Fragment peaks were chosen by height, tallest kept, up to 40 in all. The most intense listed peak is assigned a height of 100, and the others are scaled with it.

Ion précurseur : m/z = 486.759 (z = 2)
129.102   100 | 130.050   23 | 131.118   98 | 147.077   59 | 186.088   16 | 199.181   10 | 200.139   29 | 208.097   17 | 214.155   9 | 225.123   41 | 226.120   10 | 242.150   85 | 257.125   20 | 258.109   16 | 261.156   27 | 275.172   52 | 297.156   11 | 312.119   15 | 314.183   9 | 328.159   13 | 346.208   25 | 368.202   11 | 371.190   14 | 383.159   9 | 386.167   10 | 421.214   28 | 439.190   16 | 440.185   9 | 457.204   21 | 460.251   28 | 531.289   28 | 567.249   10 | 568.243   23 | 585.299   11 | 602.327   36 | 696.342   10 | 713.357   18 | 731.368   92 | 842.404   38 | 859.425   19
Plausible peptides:
* IQEAANAKQ (prob. 99%)
PTMs: none; Elemental formula: C40H69N13O15; Share of listed intensity explained: 65%; Bonds covered: 8 of 8; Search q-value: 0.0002; Observed mass: 971.503 Da; Stretches of unproven order: none
Peak annotations:
130.050,y1-NH3
147.077,y1
186.088,internal AN
200.139,internal AK
214.155,a2
225.123,b2-NH3
242.150,b2
257.125,internal AAN
258.109,internal QE
275.172,y2
314.183,internal NAK
328.159,internal AANA
346.208,y3
371.190,b3
386.167,internal EAAN
421.214,y8-H2O 2+
460.251,y4
531.289,y5
585.299,y6-NH3
602.327,y6
713.357,y7-H2O
731.368,y7
842.404,y8-NH3
859.425,y8

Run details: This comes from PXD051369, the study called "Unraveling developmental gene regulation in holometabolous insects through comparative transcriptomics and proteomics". The origin of the sample is Bombyx mori. The protease here was trypsin. The instrument in this experiment was Orbitrap Exploris 480; ions were fragmented by HCD.